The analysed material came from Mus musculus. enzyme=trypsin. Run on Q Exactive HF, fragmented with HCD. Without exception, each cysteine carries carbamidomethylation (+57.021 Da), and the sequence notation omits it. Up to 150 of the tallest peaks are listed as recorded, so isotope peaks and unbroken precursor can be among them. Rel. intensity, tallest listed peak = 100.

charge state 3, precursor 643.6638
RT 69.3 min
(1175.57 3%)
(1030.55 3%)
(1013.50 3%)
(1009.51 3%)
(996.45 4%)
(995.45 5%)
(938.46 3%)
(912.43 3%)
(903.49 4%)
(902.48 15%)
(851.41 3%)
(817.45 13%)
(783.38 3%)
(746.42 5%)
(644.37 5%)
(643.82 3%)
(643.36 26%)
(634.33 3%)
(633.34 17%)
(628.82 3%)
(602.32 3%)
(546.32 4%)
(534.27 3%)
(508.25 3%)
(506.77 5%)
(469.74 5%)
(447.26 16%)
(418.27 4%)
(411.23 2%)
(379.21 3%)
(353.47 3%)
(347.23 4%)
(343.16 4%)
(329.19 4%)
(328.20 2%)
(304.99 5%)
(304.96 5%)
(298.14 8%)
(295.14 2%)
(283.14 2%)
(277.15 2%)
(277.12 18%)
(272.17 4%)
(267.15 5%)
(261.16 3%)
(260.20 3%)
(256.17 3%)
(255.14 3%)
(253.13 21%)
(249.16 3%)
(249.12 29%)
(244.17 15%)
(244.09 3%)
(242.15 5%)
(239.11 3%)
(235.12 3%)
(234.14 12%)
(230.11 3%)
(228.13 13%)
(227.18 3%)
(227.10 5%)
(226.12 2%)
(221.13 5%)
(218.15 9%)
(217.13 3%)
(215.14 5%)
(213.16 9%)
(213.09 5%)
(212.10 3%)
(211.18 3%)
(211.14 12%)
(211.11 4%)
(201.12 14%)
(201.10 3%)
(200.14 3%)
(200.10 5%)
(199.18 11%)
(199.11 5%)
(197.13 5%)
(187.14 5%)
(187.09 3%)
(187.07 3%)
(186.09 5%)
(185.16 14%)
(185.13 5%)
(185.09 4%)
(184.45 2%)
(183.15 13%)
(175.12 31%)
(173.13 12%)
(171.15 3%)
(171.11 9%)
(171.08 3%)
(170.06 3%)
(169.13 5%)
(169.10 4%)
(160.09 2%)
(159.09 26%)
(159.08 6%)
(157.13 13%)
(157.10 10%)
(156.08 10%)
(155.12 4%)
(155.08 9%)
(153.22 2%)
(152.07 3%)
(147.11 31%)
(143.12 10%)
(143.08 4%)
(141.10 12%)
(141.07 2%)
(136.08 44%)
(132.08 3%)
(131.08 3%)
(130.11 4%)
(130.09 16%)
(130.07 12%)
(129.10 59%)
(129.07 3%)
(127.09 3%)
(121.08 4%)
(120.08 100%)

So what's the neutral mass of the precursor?
(m/z − 1.00728) × 3 = 1927.970 Da.

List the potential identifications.
- IQHEFQETVALWTQAK (high)

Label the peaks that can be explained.
imm F: 120.08
imm F isotope: 121.08
y1-H2O: 129.10
y1-NH3: 130.09
y1-H2O isotope: 130.11
y1: 147.11
imm W: 159.09
imm W isotope: 160.09
y2-H2O: 200.14
y2-NH3: 201.12
y2: 218.15
b2: 242.15
y3-H2O: 328.20
y3-NH3: 329.19
b3: 379.21
y4: 447.26
b4: 508.25
y5: 633.34
y6: 746.42
b6: 783.38
y7: 817.45
b7: 912.43
b8-H2O: 995.45
Probably mixed in: GVVQDLQQAISK, charge 2, m/z 643.36; its peaks: b2 157.10, y2 234.14, b3 256.17, y3 347.23, y4 418.27, y5 546.32, y9 1030.55